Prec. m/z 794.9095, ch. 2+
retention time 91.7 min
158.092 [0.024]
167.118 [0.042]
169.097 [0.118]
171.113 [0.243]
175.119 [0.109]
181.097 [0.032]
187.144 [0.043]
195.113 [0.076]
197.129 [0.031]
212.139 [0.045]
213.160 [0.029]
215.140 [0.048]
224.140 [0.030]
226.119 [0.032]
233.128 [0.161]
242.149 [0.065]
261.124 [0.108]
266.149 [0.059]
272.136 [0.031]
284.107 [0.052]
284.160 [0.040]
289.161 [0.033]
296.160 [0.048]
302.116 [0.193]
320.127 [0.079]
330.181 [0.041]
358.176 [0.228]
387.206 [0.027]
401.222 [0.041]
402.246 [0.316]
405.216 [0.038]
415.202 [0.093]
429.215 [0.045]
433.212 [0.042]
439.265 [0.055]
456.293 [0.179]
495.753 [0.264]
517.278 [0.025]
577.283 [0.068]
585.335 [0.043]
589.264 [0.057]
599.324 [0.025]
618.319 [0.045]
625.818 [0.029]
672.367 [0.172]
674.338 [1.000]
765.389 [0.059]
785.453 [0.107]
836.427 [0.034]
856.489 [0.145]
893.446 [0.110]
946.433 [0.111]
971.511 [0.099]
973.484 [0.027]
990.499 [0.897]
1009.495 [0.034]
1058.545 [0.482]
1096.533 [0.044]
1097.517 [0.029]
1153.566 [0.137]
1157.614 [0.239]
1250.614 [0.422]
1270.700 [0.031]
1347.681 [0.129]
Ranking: {"AVAPPYPGAFTDIGGR": "very high, 99%"}
Molecular formula: C73H109N19O21
Monoisotopic mass: 1587.8045 Da
Backbone bonds with an ion: 13 of 15
Protein match: Formyltransferase (Rmet_4591, Q1LEH3)
Taxon: Cupriavidus metallidurans
Measured neutral mass: 1587.804 Da
Peak assignments:
  674.338 y13²⁺
  990.499 y10
  1250.614 y12
  402.246 y4
  495.753 y10²⁺
  171.113 b2
  358.176 internal PPY
  233.128 internal PY-CO
  1153.566 y11
  1347.681 y13
  169.097 internal AP
  893.446 y9
  175.119 y1
  261.124 internal PY
  195.113 internal PP
  577.283 y11²⁺
  242.149 b3
  266.149 internal APP
  765.389 y7
  589.264 internal PGAFTD
  429.215 internal APPY
  618.319 y6
  167.118 internal PP-CO
  836.427 y8
  289.161 y3
  226.119 internal PGA
  272.136 y3-NH3
  224.140 b3-H2O
  625.818 y12²⁺
  517.278 y5
  599.324 b6
  158.092 y1-NH3

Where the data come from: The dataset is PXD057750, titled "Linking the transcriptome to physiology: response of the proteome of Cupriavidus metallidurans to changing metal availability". The sample analysed here came from Cupriavidus metallidurans CH34. Recorded for this sample: medium: Tris-buffered mineral salt medium with sodium gluconate. Digestion enzyme: trypsin. Which instrument and fragmentation? Orbitrap Exploris 480 and HCD.